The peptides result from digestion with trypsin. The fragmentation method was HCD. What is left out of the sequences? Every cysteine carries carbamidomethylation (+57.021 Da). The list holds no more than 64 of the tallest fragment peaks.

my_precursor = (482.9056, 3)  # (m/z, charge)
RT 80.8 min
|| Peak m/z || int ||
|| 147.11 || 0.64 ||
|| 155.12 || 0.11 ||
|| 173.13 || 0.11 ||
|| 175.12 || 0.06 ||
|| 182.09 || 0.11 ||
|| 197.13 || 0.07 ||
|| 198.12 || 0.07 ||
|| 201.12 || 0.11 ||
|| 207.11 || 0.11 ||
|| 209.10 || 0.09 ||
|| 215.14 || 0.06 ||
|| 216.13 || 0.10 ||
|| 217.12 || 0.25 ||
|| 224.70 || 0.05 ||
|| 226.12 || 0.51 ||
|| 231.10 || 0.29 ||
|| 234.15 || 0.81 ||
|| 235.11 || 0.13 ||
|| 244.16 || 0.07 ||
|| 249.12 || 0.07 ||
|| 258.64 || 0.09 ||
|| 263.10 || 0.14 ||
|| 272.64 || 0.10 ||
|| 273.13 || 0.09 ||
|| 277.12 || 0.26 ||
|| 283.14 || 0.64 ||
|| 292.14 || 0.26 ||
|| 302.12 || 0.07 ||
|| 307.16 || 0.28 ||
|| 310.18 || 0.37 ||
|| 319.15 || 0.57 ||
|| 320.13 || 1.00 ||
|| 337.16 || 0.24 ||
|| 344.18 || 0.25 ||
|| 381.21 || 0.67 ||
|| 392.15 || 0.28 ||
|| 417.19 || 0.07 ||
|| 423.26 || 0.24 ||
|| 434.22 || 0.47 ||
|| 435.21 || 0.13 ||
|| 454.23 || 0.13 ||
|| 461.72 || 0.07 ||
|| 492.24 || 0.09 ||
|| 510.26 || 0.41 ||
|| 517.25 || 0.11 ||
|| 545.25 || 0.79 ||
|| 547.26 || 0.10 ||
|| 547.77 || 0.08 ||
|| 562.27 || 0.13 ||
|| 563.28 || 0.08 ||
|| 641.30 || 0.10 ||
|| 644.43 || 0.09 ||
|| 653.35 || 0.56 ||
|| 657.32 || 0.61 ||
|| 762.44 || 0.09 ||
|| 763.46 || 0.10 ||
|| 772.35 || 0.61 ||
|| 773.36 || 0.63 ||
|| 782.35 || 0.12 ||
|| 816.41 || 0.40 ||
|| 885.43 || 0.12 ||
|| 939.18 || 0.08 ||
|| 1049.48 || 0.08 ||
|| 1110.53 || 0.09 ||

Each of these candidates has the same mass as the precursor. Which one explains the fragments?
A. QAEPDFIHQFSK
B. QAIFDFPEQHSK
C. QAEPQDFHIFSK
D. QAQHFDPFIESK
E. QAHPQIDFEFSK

E, QAHPQIDFEFSK. Matched b and y fragment ions: 3 for A, 2 for B, 3 for C, 2 for D and 11 for E.

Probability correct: 0.99
Fragment matches: 147.11 -> y1; 182.09 -> b2-H2O; 198.12 -> internal-PQ-CO; 207.11 -> internal-FS-CO; 209.10 -> internal-AH; 216.13 -> y2-H2O; 217.12 -> y2-NH3; 226.12 -> internal-PQ; 234.15 -> y2; 235.11 -> internal-FS; 249.12 -> internal-FE-CO; 263.10 -> internal-DF; 272.64 -> b5-H2O 2+; 273.13 -> b5-NH3 2+; 277.12 -> internal-FE; 319.15 -> b3-H2O; 320.13 -> b3-NH3; 337.16 -> b3; 381.21 -> y3; 392.15 -> internal-DFE; 417.19 -> b4-NH3; 434.22 -> b4; 454.23 -> internal-PQID; 492.24 -> y4-H2O; 510.26 -> y4; 545.25 -> b5-NH3; 547.26 -> y9-NH3 2+; 562.27 -> b5; 657.32 -> y5; 772.35 -> y6; 773.36 -> b7-NH3; 885.43 -> y7; 1049.48 -> b9-NH3; 1110.53 -> y9